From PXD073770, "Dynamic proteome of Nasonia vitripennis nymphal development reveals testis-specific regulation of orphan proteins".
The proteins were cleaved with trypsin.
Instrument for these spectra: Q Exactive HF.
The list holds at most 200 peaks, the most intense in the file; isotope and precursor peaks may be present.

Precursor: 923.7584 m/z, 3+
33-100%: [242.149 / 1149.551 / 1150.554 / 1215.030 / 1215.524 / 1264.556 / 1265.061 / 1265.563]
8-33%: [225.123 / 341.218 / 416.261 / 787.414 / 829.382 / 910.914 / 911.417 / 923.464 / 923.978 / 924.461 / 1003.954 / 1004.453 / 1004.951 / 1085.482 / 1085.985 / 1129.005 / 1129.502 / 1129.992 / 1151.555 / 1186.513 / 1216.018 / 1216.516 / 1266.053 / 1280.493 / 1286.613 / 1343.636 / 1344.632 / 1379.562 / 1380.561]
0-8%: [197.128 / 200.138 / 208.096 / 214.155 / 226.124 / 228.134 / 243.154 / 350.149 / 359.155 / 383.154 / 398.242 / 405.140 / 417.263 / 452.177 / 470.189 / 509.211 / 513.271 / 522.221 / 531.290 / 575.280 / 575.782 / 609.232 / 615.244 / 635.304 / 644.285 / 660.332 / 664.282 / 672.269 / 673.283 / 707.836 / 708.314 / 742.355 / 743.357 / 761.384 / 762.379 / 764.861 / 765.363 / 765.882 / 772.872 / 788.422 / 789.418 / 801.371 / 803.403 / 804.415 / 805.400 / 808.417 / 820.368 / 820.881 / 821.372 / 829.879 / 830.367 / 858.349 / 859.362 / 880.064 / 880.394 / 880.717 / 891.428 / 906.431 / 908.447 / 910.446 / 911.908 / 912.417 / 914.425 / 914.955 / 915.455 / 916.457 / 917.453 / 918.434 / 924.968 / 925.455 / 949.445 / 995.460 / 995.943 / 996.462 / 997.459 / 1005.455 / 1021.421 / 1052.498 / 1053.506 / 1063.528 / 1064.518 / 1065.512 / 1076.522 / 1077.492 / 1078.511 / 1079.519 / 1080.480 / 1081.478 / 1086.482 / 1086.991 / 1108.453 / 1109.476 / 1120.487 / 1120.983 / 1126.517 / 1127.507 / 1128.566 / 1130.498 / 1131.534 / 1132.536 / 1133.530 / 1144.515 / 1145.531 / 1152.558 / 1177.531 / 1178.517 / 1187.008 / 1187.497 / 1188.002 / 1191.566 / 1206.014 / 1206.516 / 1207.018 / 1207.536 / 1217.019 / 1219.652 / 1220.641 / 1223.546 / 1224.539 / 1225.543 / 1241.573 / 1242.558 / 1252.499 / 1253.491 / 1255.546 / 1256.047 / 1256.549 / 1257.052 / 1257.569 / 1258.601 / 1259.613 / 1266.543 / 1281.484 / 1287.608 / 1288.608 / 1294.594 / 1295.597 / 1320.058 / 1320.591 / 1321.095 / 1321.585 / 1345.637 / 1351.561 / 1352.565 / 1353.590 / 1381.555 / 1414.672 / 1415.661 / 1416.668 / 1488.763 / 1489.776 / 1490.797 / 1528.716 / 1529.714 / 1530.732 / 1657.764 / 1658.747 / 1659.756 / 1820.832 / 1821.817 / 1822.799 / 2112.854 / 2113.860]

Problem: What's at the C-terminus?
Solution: Arginine, R.

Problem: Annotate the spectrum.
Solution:
- 416.261: y3
- 531.290: y4
- 660.332: y5
- 761.384: y6
- 908.447: y7
- 1052.498: y9
- 1149.551: y10
- 575.280: y10++
- 1286.613: y11
- 1343.636: y12
- 1414.672: y13
- 707.836: y13++
- 1528.716: y14
- 764.861: y14++
- 1657.764: y15
- 829.382: y15++
- 1820.832: y16
- 910.914: y16++
- 1003.954: y17++
- 1085.482: y18++
- 1129.005: y19++
- 1186.513: y20++
- 1215.030: y21++
- 1264.556: y22++
- 242.149: b2
- 341.218: b3
- 398.242: b4
- 513.271: b5
- 949.445: b8
- 891.428: y7-NH3
- 1131.534: y10-H2O
- 1132.536: y10-NH3
- 635.304: y11-NH3++
- 820.368: y15-H2O++
- 1120.487: y19-NH3++
- 1206.014: y21-H2O++
- 1206.516: y21-NH3++
- 1255.546: y22-H2O++
- 1256.047: y22-NH3++
- 225.123: b2-NH3
- 1223.546: b10-H2O
- 995.943: b18-H2O++
- 214.155: a2
- 200.138: internal QV-CO
- 228.134: internal QV
- 350.149: internal YW
- 359.155: internal VGDS
- 226.124: b2-NH3 iso1
- 243.154: b2 iso1
- 417.263: y3 iso1
- 575.782: y10++ iso1
- 765.363: y14++ iso1
- 829.879: y15++ iso1
- 911.417: y16++ iso1
- 1004.453: y17++ iso1
- 1004.951: y17++ iso2
- 1005.455: y17++ iso3
- 1053.506: y9 iso1
- 1085.985: y18++ iso1
- 1086.482: y18++ iso2
- 1086.991: y18++ iso3
- 1120.983: y19-NH3++ iso1
- 1129.502: y19++ iso1
- 1133.530: y10-NH3 iso1
- 1150.554: y10 iso1
- 1151.555: y10 iso2
- 1152.558: y10 iso3
- 1187.008: y20++ iso1
- 1207.018: y21-NH3++ iso1
- 1215.524: y21++ iso1
- 1216.018: y21++ iso2
- 1216.516: y21++ iso3
- 1224.539: b10-H2O iso1
- 1225.543: b10-H2O iso2
- 1256.549: y22-NH3++ iso1
- 1257.052: y22-NH3++ iso2
- 1265.061: y22++ iso1
- 1265.563: y22++ iso2
- 1266.053: y22++ iso3
- 1287.608: y11 iso1
- 1288.608: y11 iso2
- 1344.632: y12 iso1
- 1345.637: y12 iso2
- 1529.714: y14 iso1

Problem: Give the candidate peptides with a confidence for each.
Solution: LQVGDSYWYENAGHPGSFTEDQLR
Match confidence: confident, 99%
Other candidates: none in contention
Another precursor seems to contribute: AYHEQLSVSEITNAC[+57.0215]FEPANQMVK, 3+, precursor 922.77. Ions: b6 742.355, y7 787.414, y8 916.457, y9 1063.528, y11 1294.594